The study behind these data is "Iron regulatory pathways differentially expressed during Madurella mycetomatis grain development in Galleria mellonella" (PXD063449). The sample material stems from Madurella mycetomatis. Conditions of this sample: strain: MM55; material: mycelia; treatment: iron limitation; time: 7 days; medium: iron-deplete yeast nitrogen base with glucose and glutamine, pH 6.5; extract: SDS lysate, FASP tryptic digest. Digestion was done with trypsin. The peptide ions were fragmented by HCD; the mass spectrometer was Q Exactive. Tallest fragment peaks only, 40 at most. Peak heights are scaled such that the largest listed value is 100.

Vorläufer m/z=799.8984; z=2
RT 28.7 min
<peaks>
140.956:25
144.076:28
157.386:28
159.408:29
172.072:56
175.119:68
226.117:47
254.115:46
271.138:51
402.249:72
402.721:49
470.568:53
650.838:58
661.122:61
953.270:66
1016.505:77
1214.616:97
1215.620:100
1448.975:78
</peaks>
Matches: {"NGVNPTGGLSANDNIR": 0.90}
Mods: none; Molecular formula: C64H107N23O25; Error: +0.9 ppm; Matched intensity: 55%; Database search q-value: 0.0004; Source protein: ATP citrate synthase (MMYC01_202379, A0A175W850); Neutral mass: 1597.782 Da; Peptide ends: one end was not made by the enzyme; Residues whose order the peaks leave open: N1-G2, P5-T6, G7-D13, N14-I15
What each peak is:
<peaks>
140.956:25 ?
144.076:28 a2
157.386:28 ?
159.408:29 ?
172.072:56 b2
175.119:68 y1
226.117:47 ?
254.115:46 b3-NH3
271.138:51 b3
402.249:72 y3
402.721:49 ?
470.568:53 ?
650.838:58 ?
661.122:61 ?
953.270:66 ?
1016.505:77 y10
1214.616:97 y12
1215.620:100 y12 M+1
1448.975:78 ?
</peaks>